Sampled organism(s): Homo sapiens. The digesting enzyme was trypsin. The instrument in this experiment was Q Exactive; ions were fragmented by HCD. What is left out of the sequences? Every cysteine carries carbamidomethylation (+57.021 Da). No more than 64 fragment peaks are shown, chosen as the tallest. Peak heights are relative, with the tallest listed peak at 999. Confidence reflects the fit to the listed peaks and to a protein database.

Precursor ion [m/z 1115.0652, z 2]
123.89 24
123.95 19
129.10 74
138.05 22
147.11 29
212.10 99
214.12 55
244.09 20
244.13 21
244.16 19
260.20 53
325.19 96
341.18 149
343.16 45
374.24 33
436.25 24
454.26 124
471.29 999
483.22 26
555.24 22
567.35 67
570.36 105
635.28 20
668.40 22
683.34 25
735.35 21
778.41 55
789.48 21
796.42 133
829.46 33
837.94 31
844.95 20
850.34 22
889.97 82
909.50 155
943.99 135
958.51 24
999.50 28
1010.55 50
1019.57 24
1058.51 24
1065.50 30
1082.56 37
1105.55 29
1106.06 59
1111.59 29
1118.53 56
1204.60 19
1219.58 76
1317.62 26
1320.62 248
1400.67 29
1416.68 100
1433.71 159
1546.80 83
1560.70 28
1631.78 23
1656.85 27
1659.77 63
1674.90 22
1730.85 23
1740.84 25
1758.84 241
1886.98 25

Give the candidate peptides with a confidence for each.
1) VNEPDKLITTCECVVPNLK: 99%

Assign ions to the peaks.
129.10: y(1)-H2O
147.11: y(1)
212.10: internal-PN
214.12: b(2)
244.09: internal-NE
244.13: internal-DK
260.20: y(2)
325.19: internal-PNL
341.18: internal-PDK
343.16: b(3)
374.24: y(3)
454.26: y(4)-NH3
471.29: y(4)
555.24: b(5)
567.35: internal-PDKLI
570.36: y(5)
668.40: internal-PDKLIT
683.34: b(6)
778.41: b(7)-H2O
796.42: b(7)
829.46: y(7)
837.94: y(14)²⁺
909.50: b(8)
943.99: y(16)²⁺
958.51: y(8)
999.50: y(17)-H2O²⁺
1010.55: b(9)
1106.06: precursor-H2O²⁺
1111.59: b(10)
1118.53: y(9)
1219.58: y(10)
1320.62: y(11)
1400.67: b(12)
1416.68: y(12)-NH3
1433.71: y(12)
1546.80: y(13)
1560.70: b(13)
1631.78: a(14)
1659.77: b(14)
1674.90: y(14)
1740.84: b(15)-H2O
1758.84: b(15)
1886.98: y(16)

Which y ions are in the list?
y1, y2, y3, y4, y5, y7, y8, y9, y10, y11, y12, y13, y14 and y16.

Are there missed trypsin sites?
Yes, 1; the enzyme did not cut after K6.